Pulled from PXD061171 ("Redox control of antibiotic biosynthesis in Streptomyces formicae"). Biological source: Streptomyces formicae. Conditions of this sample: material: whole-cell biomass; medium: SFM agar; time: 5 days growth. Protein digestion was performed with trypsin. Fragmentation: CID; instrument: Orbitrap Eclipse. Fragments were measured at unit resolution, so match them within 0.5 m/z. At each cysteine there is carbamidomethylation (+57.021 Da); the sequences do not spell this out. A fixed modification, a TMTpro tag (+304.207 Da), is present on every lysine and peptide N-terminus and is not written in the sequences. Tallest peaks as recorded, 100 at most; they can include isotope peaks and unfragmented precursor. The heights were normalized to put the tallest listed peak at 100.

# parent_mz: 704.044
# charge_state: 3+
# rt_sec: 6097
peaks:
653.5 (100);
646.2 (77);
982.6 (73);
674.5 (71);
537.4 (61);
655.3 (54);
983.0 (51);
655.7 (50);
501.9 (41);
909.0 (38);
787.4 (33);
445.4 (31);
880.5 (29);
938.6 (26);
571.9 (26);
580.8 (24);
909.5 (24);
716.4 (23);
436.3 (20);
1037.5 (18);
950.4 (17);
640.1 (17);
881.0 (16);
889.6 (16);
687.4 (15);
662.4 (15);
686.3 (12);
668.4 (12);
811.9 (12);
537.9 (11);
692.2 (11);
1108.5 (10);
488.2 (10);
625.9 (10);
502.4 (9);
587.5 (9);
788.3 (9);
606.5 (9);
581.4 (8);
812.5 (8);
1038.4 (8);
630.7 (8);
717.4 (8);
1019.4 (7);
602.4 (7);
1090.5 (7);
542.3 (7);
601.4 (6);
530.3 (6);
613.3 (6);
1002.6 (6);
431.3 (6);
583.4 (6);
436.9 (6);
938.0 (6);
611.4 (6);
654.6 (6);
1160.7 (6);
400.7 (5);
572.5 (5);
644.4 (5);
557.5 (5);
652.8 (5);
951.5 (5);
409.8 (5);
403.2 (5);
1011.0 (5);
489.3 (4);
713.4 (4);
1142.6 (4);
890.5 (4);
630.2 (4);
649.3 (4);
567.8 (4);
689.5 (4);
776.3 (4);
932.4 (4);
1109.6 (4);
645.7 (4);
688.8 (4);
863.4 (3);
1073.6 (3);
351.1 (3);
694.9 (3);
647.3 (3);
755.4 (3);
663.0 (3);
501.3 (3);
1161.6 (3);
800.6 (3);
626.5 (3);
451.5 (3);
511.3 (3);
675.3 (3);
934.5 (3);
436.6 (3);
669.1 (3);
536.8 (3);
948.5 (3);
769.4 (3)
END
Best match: LAIDTALASYADLHGFGA - 99%
Calculated mass: 2109.1067 Da
Share of listed intensity explained: 47%
Bonds covered: 13 of 17
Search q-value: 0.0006
Protein match: UDP-glucose 4-epimerase (KY5_0697c, A0A291Q2J6)
Position in protein: 144-161
Observed mass: 2109.110 Da
Cleavage: one end was not made by the enzyme
Stretches of unproven order: L1-I3, D4-A6
Assignments: 351.1: y4; 488.2: y5; 601.4: y6; 716.4: y7; 787.4: y8; 950.4: y9; 1037.5: y10; 1108.5: y11; 611.4: y12²⁺; 602.4: b3; 889.6: b6; 445.4: b6²⁺; 1002.6: b7; 501.9: b7²⁺; 1073.6: b8; 537.4: b8²⁺; 1160.7: b9; 580.8: b9²⁺; 662.4: b10²⁺; 880.5: b14²⁺; 909.0: b15²⁺; 982.6: b16²⁺; 1011.0: b17²⁺; 769.4: y8-H2O; 1142.6: b9-H2O; 571.9: b9-H2O²⁺; 653.5: b10-H2O²⁺; 788.3: y8+i; 890.5: b6+i; 951.5: y9+i; 1038.4: y10+i; 1109.6: y11+i; 1161.6: b9+i